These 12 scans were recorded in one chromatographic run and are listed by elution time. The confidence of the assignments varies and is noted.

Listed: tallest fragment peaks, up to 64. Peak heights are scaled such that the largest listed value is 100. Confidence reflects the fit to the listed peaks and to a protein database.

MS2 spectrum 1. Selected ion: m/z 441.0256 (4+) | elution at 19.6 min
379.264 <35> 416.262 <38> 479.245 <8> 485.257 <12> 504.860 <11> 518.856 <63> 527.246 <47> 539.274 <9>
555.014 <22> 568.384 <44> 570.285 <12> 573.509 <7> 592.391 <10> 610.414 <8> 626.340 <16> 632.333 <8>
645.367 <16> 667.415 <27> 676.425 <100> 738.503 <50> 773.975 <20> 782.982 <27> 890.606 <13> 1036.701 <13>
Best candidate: VPNVTDVGLKPRPIKK
Confidence in the match: good, 90%
Other candidates: -
Interpreted peaks: 379.264 y10³⁺, 518.856 y9²⁺, 527.246 int PNVTD, 568.384 y10²⁺, 592.391 int PRPIK, 667.415 y12-H2O²⁺, 676.425 y12²⁺, 738.503 y6, 773.975 y14-H2O²⁺, 782.982 y14²⁺, 1036.701 y9

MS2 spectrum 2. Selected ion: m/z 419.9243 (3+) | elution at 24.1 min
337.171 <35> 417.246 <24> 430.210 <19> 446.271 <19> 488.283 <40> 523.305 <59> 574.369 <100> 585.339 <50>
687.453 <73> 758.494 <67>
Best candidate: VIASEALSAIRK
Confidence in the match: good, 90%
Other candidates: -
Interpreted peaks: 523.305 y10²⁺, 574.369 y5, 687.453 y6, 758.494 y7

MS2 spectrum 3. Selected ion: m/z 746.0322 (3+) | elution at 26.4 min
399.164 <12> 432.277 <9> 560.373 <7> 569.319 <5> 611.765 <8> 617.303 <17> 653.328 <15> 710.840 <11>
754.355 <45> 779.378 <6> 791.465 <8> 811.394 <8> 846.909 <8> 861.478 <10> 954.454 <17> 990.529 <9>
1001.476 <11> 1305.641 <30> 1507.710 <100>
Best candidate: TVQSEAISDSNNEDWKATLK
Confidence in the match: good, 90%
Other candidates: -
Interpreted peaks: 432.277 y4, 560.373 y5, 653.328 y11²⁺, 710.840 y12²⁺, 754.355 y13²⁺, 861.478 y7, 954.454 y17²⁺, 990.529 y8, 1305.641 y11, 1507.710 y13

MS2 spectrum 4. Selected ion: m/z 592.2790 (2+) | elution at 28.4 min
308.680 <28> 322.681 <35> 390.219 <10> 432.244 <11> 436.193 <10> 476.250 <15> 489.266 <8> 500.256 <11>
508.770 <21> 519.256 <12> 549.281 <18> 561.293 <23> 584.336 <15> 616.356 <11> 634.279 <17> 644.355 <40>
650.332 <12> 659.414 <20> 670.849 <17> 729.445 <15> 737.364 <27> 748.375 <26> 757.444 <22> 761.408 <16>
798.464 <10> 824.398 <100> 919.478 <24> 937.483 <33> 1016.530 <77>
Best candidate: DMISSTLTC(+57.02)R
Confidence in the match: firm, 99%
Other candidates: -
Interpreted peaks: 549.281 y4, 650.332 y5, 737.364 y6, 824.398 y7, 919.478 y8-H2O, 937.483 y8

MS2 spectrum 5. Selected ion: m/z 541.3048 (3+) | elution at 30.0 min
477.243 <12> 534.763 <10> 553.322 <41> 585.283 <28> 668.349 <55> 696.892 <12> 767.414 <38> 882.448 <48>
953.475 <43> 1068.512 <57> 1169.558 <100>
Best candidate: IIILTDADVDGAHIR
Confidence in the match: firm, 99%
Other candidates: -
Interpreted peaks: 477.243 y9²⁺, 534.763 y10²⁺, 553.322 y5, 585.283 y11²⁺, 668.349 y6, 767.414 y7, 882.448 y8, 953.475 y9, 1068.512 y10, 1169.558 y11

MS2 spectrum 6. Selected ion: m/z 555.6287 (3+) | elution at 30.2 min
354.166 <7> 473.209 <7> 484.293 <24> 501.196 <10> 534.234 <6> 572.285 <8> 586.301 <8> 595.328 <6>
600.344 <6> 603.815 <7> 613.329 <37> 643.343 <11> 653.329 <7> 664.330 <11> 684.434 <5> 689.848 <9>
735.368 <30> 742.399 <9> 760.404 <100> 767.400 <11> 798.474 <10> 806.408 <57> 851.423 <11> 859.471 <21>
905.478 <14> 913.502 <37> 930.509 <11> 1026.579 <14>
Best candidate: YSDKGLAAVFESHLK
Confidence in the match: good, 90%
Other candidates: -
Interpreted peaks: 484.293 y4, 595.328 y5-H2O, 613.329 y5, 664.330 b6, 735.368 b7, 742.399 y6-H2O, 760.404 y6, 806.408 b8, 859.471 y7, 905.478 b9, 930.509 y8

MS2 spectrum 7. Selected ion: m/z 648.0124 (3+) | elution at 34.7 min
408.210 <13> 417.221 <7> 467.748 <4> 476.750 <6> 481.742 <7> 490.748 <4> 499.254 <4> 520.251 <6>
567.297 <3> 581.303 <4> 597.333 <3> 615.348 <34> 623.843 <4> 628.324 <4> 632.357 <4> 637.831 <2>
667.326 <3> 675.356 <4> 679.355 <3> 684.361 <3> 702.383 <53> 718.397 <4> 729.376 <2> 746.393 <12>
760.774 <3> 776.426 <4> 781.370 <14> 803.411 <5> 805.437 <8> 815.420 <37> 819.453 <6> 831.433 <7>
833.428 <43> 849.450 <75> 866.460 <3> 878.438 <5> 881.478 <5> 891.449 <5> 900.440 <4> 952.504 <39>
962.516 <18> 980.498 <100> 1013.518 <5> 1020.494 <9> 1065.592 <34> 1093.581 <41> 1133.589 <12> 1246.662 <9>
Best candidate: none found

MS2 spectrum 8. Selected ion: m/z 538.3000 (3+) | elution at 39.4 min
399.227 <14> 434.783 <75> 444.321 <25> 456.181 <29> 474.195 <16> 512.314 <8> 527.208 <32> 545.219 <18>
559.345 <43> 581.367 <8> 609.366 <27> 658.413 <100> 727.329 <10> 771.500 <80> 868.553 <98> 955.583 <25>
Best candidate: ESQEALSPLVDLALK
Confidence in the match: firm, 99%
Other candidates: -
Interpreted peaks: 399.227 int VDLA, 434.783 y8²⁺, 444.321 y4, 527.208 b5-H2O, 545.219 b5, 559.345 y5, 609.366 int PLVDLA, 658.413 y6, 727.329 b7-H2O, 771.500 y7, 868.553 y8, 955.583 y9

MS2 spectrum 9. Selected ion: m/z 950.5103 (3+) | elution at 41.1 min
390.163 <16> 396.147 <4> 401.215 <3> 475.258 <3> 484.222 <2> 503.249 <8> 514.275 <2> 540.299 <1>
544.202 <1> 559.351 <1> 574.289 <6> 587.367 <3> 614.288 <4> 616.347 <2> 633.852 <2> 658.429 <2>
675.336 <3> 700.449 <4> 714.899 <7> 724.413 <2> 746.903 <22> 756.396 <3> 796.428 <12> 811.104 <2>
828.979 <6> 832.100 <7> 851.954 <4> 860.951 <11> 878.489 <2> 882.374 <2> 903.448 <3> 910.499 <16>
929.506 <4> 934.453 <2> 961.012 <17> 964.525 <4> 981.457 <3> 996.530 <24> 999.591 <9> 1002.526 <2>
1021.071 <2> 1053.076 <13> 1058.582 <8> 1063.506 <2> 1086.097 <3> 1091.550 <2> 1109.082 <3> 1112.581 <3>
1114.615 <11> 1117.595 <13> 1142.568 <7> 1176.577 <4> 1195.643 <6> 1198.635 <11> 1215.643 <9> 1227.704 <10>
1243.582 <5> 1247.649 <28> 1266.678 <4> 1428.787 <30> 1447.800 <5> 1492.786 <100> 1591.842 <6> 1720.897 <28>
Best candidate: LLEPYEIATVEVPEAHM(+15.99)GPVVELLGK
Confidence in the match: firm, 99%
Other candidates: -
Interpreted peaks: 503.249 int LEPY, 559.351 y5, 574.289 int PYEIA, 633.852 y12²⁺, 675.336 int PYEIAT, 714.899 y14-CH4SO²⁺, 746.903 y14²⁺, 796.428 y15²⁺, 832.100 y23³⁺, 851.954 y16-H2O²⁺, 860.951 y16²⁺, 878.489 y17-CH4SO²⁺, 910.499 y17²⁺, 929.506 b8, 961.012 y18²⁺, 964.525 y19-CH4SO²⁺, 996.530 y19²⁺, 1021.071 y20-CH4SO²⁺, 1053.076 y20²⁺, 1058.582 y10, 1109.082 y21-NH3²⁺, 1117.595 y21²⁺, 1195.643 y11, 1247.649 y23²⁺, 1266.678 y12, 1428.787 y14-CH4SO, 1492.786 y14, 1591.842 y15, 1720.897 y16

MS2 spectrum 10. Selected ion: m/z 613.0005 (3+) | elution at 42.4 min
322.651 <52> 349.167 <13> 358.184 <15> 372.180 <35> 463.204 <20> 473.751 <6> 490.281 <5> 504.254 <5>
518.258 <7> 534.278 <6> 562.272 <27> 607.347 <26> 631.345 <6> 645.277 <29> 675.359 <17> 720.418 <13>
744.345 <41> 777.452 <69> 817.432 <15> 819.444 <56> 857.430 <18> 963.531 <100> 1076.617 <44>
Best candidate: QAPGGHNVIWGLFEALK
Confidence in the match: good, 90%
Other candidates: -
Interpreted peaks: 322.651 b7-H2O²⁺, 372.180 b8-H2O²⁺, 463.204 int PGGHN, 473.751 y8-NH3²⁺, 562.272 int PGGHNV, 607.347 y5, 645.277 b7-NH3, 744.345 b8-NH3, 777.452 y7, 819.444 y15²⁺, 857.430 b9-NH3, 963.531 y8, 1076.617 y9

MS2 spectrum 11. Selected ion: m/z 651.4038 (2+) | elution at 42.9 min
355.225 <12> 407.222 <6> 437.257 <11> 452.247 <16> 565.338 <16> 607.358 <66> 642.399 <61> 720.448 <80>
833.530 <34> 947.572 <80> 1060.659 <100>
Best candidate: QLLNILGIVYR
Confidence in the match: firm, 99%
Other candidates: -
Interpreted peaks: 437.257 y3, 452.247 b4-NH3, 565.338 b5-NH3, 607.358 y5, 642.399 parent-H2O²⁺, 720.448 y6, 833.530 y7, 947.572 y8, 1060.659 y9

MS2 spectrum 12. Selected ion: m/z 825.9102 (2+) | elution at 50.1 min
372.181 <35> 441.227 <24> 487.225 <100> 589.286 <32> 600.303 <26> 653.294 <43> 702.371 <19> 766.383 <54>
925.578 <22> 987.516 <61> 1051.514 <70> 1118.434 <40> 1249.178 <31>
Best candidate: (-17.03)-QFIDIGDILGASGSM(+15.99)K
Confidence in the match: good, 90%
Other candidates: -
Interpreted peaks: 487.225 b4, 600.303 b5, 653.294 y7, 766.383 y8, 987.516 y11-CH4SO, 1051.514 y11

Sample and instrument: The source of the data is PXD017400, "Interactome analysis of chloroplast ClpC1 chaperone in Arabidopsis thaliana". Biological source: Arabidopsis thaliana. Experimental condition: material: rosette leaf, StrepTactin affinity eluate. Digestion: trypsin. Note that the instrument was Q Exactive.